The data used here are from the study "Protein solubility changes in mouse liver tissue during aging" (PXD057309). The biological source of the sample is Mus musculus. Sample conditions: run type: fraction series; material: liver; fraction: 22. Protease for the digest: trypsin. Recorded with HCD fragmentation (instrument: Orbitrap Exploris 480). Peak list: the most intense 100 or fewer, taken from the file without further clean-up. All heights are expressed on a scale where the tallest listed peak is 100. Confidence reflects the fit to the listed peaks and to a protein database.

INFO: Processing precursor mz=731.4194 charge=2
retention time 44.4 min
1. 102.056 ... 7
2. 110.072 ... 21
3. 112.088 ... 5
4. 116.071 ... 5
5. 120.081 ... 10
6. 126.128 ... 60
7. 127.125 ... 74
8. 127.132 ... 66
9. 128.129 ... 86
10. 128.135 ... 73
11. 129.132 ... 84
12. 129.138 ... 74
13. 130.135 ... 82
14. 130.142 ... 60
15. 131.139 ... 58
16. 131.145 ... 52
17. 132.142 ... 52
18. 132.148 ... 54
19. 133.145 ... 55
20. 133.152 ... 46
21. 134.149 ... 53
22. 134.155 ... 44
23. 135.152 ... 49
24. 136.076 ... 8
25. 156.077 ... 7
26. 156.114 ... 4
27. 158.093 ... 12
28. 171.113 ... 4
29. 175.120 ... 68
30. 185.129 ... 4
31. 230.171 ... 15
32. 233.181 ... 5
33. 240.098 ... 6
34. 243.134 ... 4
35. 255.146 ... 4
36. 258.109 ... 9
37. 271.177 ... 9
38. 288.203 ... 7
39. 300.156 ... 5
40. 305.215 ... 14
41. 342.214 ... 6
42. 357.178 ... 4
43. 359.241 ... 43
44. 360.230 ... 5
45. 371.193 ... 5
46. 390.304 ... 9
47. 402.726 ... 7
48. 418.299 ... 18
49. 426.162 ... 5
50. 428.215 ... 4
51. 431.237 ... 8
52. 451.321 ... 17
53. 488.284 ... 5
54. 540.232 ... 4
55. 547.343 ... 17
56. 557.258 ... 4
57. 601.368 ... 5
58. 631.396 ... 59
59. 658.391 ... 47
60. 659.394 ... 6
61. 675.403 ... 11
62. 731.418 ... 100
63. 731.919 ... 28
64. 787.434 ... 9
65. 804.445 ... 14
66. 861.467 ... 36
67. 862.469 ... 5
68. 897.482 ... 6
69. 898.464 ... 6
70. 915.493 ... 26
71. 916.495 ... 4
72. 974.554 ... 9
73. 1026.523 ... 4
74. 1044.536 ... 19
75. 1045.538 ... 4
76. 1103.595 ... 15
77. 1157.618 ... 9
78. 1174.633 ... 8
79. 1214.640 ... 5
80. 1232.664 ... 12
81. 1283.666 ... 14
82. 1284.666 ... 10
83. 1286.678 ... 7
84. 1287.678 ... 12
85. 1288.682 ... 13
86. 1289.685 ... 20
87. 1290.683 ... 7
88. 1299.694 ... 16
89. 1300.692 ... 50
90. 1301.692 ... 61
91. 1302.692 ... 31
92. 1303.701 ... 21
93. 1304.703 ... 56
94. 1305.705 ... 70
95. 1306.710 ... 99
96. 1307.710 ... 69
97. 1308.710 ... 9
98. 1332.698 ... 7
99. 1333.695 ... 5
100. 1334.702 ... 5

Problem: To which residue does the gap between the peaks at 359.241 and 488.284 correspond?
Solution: The residue matching the gap of 129.043 is glutamate (E), residue mass 129.043.

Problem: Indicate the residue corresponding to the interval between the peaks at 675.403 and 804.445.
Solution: The match is glutamate (E): gap 129.042, residue mass 129.043.

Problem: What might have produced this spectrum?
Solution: [TMTpro]-LEQEGLEALR
How sure: 99%

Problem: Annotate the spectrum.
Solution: 175.120 y1+, 288.203 y2+, 359.241 y3+, 488.284 y4+, 601.368 y5+, 658.391 y6+, 787.434 y7+, 915.493 y8+, 1044.536 y9+, 418.299 b1+, 547.343 b2+, 675.403 b3+, 804.445 b4+, 861.467 b5+, 974.554 b6+, 1103.595 b7+, 1174.633 b8+, 158.093 y1-NH3+, 271.177 y2-NH3+, 342.214 y3-NH3+, 897.482 y8-H2O+, 898.464 y8-NH3+, 1026.523 y9-H2O+, 390.304 a1+, 731.418 parent++, 300.156 internal EGL, 371.193 internal GLEA, 428.215 internal QEGL, 102.056 immonium E, 112.088 immonium R-NH3, 305.215 tag ion, 126.128 reporter, 127.125 reporter, 127.132 reporter, 128.129 reporter, 128.135 reporter, 129.132 reporter, 129.138 reporter, 130.135 reporter, 130.142 reporter, 131.139 reporter, 131.145 reporter, 132.142 reporter, 132.148 reporter, 133.145 reporter, 133.152 reporter, 134.149 reporter, 134.155 reporter, 135.152 reporter, 659.394 y6+ 13C, 731.919 parent++ 13C, 862.469 b5+ 13C, 916.495 y8+ 13C, 1045.538 y9+ 13C

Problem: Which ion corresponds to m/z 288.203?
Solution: That peak, m/z 288.203, is y2+: the last 2 residues (LR), charge 1+.

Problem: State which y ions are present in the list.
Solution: y1, y2, y3, y4, y5, y6, y7, y8 and y9.

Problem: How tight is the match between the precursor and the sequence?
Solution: Compared with the calculated m/z (731.4153), the error amounts to +5.7 ppm.